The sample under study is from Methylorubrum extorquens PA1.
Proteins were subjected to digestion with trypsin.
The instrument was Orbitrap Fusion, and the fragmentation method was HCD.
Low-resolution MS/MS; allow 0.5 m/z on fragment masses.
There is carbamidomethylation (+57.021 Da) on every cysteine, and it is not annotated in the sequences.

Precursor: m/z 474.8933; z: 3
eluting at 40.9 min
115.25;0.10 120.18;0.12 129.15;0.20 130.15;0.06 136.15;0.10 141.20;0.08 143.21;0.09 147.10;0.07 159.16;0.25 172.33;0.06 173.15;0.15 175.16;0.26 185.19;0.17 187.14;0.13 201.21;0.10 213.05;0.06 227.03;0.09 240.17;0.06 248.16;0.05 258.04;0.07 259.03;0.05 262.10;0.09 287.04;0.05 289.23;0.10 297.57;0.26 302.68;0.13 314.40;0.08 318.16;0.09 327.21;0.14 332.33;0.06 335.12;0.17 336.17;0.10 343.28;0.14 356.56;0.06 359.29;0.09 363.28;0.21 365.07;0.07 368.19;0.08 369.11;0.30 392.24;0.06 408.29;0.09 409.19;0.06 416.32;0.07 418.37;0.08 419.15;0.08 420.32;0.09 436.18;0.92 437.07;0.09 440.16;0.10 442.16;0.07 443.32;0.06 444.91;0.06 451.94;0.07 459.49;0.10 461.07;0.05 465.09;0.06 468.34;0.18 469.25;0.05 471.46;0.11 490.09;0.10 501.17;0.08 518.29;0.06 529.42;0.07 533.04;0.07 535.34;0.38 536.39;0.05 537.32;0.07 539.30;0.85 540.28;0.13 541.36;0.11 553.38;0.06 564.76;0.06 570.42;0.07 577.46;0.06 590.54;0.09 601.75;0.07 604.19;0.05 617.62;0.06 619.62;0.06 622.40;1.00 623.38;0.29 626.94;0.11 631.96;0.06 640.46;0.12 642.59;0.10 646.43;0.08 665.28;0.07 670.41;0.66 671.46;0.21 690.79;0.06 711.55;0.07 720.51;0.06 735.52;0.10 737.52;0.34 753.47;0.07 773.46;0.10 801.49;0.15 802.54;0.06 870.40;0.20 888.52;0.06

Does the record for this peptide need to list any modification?
No, none.

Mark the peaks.
175.16 y1
335.12 y2
436.18 y3
535.34 y4
622.40 y5
753.47 y6
626.94 y10++
327.21 b3
539.30 b5
670.41 b6
801.49 b7
888.52 b8
444.91 b8++
318.16 y2-NH3
518.29 y4-NH3
870.40 b8-H2O
143.21 a2
437.07 y3 M+1
536.39 y4 M+1
540.28 b5 M+1
623.38 y5 M+1
671.46 b6 M+1
802.54 b7 M+1

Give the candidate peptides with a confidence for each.
- GLRPDMMSVTCR - very high

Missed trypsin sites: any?
It has none.